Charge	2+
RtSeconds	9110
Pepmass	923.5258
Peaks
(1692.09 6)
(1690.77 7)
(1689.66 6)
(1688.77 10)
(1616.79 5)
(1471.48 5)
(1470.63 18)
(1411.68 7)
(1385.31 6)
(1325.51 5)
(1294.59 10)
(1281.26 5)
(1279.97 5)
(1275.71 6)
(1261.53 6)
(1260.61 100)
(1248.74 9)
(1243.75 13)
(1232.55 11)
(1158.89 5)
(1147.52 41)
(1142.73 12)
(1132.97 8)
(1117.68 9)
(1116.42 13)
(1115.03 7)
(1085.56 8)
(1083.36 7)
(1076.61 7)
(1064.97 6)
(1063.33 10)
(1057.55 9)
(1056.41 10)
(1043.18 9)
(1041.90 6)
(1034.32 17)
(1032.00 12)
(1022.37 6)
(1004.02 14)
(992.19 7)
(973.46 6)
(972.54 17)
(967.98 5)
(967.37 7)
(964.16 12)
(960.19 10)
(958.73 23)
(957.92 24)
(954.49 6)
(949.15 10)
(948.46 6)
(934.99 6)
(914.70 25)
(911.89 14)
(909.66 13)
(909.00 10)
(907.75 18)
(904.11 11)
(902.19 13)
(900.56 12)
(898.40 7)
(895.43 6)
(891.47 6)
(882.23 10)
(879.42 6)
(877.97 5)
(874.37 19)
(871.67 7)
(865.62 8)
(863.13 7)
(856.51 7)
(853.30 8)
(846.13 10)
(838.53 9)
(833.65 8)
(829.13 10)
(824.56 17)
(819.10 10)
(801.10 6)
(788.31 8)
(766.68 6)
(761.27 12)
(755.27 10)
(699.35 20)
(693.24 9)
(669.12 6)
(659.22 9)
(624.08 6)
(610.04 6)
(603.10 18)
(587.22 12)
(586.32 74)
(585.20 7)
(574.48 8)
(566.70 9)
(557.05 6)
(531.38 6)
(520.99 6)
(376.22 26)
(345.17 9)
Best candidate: (+229.16)-DEETGLC(+57.02)LLPLK(+229.16) (confidence 99%)
Calculated monoisotopic mass: 1845.0323 Da; Precursor error: +2.6 ppm; Bonds covered: 9 of 11; Organism: Homo sapiens; Precursor neutral mass: 1845.037 Da; Residues the ladder does not order: P10-L11
Explained peaks: 345.17 (b1); 376.22 (y1); 585.20 (b3-18); 586.32 (y3); 587.22 (y3+i); 603.10 (b3); 699.35 (y4); 761.27 (b5); 874.37 (b6); 914.70 (precursor-18^2); 954.49 (y6-18); 972.54 (y6); 973.46 (y6+i); 1034.32 (b7); 1085.56 (y7); 1142.73 (y8); 1147.52 (b8); 1232.55 (a9); 1243.75 (y9); 1260.61 (b9); 1261.53 (b9+i); 1470.63 (b11); 1471.48 (b11+i)

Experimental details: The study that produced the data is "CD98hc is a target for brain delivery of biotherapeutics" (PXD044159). Origin (species): Homo sapiens. Proteins were cut into peptides with trypsin. MS instrument: Orbitrap Fusion | fragmentation: CID. Fragment tolerance: 0.5 m/z.